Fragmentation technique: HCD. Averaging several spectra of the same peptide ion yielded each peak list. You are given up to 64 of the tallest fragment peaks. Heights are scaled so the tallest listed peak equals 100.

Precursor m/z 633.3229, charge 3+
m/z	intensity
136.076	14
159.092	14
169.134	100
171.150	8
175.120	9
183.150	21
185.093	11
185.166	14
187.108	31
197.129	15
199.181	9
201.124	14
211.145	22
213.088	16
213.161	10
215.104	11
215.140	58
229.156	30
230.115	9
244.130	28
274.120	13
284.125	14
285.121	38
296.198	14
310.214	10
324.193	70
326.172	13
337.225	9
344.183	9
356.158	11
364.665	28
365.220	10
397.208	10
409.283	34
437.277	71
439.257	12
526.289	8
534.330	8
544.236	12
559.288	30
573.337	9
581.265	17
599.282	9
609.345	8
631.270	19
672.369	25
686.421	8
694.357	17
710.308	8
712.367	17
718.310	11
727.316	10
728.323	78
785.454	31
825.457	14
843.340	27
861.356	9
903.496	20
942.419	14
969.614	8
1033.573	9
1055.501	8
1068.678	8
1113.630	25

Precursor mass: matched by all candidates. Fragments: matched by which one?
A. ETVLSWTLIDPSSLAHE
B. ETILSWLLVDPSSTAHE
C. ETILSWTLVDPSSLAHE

Answer: B

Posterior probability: 99%
Annotated peaks: y7 = 728.323; y2 = 285.121; y7^2+ = 364.665; y6 = 631.270; b6-18 = 712.367; internal PSSTAH = 581.265; b2-18 = 213.088; imm. W = 159.092; y9 = 942.419; b7-18 = 825.457; b3-18 = 326.172; b4-18 = 439.257; y5 = 544.236; y3 = 356.158; b3 = 344.183; y10 = 1055.501; b5-18 = 526.289; y7-18 = 710.308